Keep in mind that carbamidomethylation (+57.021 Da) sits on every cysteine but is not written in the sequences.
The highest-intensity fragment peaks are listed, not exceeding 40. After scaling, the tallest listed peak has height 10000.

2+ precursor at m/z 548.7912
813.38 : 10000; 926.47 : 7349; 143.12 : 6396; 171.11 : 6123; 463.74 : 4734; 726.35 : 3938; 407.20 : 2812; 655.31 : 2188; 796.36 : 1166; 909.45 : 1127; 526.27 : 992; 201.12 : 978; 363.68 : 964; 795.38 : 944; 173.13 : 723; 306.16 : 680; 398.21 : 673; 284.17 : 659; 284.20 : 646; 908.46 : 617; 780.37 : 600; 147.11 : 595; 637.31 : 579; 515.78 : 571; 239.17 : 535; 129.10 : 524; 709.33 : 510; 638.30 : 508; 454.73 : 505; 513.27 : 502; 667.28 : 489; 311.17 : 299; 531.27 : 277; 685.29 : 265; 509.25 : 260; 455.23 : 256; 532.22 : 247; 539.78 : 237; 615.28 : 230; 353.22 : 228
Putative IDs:
- AVLSAEQNHK: firm, 99%
Monoisotopic mass: 1095.5673 Da
Mass error: +0.5 ppm
Intensity explained: 92%
Cleavages seen: 9 of 9
Protein match: Genetic suppressor element 1 (GSE1, Q14687)
Species: Homo sapiens
Labelled peaks: {"y1-H2O": 129.10, "a2": 143.12, "y1": 147.11, "b2": 171.11, "LS-CO internal": 173.13, "LS internal": 201.12, "y2": 284.17, "b3": 284.20, "b4-H2O": 353.22, "y6^2": 363.68, "y3": 398.21, "y7^2": 407.20, "y8-H2O^2": 454.73, "y8-NH3^2": 455.23, "y8^2": 463.74, "y4-NH3": 509.25, "y9^2": 513.27, "y4": 526.27, "p-H2O^2": 539.78, "y5-H2O": 637.31, "y5": 655.31, "y6-NH3": 709.33, "y6": 726.35, "y7-H2O": 795.38, "y7-NH3": 796.36, "y7": 813.38, "y8-H2O": 908.46, "y8-NH3": 909.45, "y8": 926.47}

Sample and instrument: The sample is from Homo sapiens. Ions fragmented via HCD.